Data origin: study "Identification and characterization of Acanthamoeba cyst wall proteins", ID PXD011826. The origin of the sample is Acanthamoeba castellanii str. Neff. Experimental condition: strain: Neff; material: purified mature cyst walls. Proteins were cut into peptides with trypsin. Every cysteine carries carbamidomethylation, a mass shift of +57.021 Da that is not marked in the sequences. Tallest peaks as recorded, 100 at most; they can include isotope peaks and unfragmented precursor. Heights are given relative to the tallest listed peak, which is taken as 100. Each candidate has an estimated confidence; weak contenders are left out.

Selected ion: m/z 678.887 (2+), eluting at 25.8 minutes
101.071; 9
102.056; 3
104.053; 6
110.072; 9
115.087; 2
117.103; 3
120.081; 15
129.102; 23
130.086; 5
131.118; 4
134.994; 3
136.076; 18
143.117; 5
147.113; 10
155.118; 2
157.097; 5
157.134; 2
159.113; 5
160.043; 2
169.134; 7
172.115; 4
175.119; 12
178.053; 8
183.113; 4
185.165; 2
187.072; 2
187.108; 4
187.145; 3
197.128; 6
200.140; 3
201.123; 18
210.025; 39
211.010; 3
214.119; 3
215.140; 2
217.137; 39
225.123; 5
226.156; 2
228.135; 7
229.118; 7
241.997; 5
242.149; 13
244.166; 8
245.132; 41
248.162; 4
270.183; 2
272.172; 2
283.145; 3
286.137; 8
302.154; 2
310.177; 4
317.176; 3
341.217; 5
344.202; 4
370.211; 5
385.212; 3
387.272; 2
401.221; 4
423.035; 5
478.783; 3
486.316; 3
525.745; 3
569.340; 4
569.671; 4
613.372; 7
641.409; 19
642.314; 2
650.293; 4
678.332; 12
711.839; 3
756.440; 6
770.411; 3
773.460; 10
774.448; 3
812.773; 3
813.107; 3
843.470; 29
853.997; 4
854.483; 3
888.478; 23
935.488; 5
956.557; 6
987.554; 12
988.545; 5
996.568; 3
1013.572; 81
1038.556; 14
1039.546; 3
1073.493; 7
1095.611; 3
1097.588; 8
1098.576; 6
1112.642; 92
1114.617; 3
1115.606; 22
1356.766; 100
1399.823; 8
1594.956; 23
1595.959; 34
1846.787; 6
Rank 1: MLVGLSDLRQPK [very strong]
Mods: none
Elemental formula: C59H105N17O17S
Monoisotopic mass: 1355.7595 Da
Backbone bonds with an ion: 9 of 11
Protein's organism: Acanthamoeba castellanii
Annotation: 101.071 (imm Q); 104.053 (imm M); 129.102 (y1-H2O); 130.086 (y1-NH3); 147.113 (y1); 217.137 (a2); 226.156 (y2-H2O); 244.166 (y2); 245.132 (b2); 270.183 (int(LVG)); 344.202 (b3); 370.211 (y6-NH3²⁺); 401.221 (b4); 478.783 (y8²⁺); 613.372 (y11²⁺); 641.409 (y5); 756.440 (y6); 843.470 (y7); 956.557 (y8); 1013.572 (y9); 1095.611 (b10-H2O); 1112.642 (y10); 1356.766 (prec)